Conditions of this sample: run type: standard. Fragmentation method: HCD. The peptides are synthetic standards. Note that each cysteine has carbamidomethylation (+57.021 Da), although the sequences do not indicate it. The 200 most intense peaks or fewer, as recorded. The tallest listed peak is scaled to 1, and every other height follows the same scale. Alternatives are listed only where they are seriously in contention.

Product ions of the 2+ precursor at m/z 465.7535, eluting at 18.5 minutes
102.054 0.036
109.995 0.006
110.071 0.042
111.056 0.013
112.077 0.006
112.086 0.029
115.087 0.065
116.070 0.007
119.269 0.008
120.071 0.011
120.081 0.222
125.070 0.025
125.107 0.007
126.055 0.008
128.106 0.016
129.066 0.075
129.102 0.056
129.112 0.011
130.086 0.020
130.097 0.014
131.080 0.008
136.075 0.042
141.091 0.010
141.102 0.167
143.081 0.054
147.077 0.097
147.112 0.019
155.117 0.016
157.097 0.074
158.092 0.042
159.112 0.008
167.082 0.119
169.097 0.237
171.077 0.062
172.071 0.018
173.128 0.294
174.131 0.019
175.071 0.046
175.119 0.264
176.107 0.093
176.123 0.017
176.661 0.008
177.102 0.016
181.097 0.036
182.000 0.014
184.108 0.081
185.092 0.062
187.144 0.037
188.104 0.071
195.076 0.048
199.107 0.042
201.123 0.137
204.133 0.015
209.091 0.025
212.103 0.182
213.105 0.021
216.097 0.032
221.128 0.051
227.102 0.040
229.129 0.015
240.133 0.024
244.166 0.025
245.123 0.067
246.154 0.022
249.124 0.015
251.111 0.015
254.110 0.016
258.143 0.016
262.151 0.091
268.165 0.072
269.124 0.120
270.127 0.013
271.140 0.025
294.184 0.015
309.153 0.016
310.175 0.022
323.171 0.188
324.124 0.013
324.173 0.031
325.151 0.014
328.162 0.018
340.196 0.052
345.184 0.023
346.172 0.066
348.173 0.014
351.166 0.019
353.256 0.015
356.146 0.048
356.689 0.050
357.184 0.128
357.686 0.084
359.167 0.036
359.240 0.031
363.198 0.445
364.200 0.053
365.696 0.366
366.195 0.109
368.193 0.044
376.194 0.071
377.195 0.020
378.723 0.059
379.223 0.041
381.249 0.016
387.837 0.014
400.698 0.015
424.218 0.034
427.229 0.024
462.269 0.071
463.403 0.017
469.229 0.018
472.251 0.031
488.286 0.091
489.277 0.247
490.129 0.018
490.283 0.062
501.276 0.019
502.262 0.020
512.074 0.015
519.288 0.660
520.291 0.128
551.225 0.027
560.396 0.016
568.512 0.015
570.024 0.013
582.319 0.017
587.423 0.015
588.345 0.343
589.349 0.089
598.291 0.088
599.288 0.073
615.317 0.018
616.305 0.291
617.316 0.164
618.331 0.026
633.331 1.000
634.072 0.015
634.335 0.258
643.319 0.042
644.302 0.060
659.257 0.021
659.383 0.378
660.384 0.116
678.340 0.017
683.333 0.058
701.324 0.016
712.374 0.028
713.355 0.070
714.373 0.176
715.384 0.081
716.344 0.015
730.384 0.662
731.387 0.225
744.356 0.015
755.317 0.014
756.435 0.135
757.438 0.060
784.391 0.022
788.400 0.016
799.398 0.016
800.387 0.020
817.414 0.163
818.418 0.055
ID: ISPNGVTSR
Reliability: almost certain
Modifications: none
Share of listed intensity explained: 55%
Backbone bonds with an ion: 8 of 8
Residues the ladder does not order: none
Interpreted peaks: immonium R-NH3 = 112.086; internal-GV-CO = 129.102; internal-GV = 157.097; y1-NH3 = 158.092; internal-SP-H2O = 167.082; internal-NG = 172.071; a2 = 173.128; a2 iso1 = 174.131; y1 = 175.119; y1 iso1 = 176.123; internal-PN-CO = 184.108; internal-SP = 185.092; b2 = 201.123; internal-PN = 212.103; internal-PN iso1 = 213.105; internal-GVT-H2O = 240.133; y2-NH3 = 245.123; internal-GVT = 258.143; y2 = 262.151; internal-PNG = 269.124; internal-PNG iso1 = 270.127; internal-NGV = 271.140; y3-H2O = 345.184; y3-NH3 = 346.172; y7-H2O(2+) = 356.689; y7-NH3(2+) = 357.184; y7-NH3(2+) iso1 = 357.686; y3 = 363.198; y3 iso1 = 364.200; y7(2+) = 365.696; y7(2+) iso1 = 366.195; internal-PNGV = 368.193; y8-NH3(2+) = 400.698; y4 = 462.269; y5-H2O = 501.276; y5-NH3 = 502.262; y5 = 519.288; y5 iso1 = 520.291; y6-H2O = 615.317; y6-NH3 = 616.305; y6 = 633.331; y6 iso1 = 634.335; y7-H2O = 712.374; y7-NH3 = 713.355; y7 = 730.384; y7 iso1 = 731.387; y8-H2O = 799.398; y8-NH3 = 800.387; y8 = 817.414; y8 iso1 = 818.418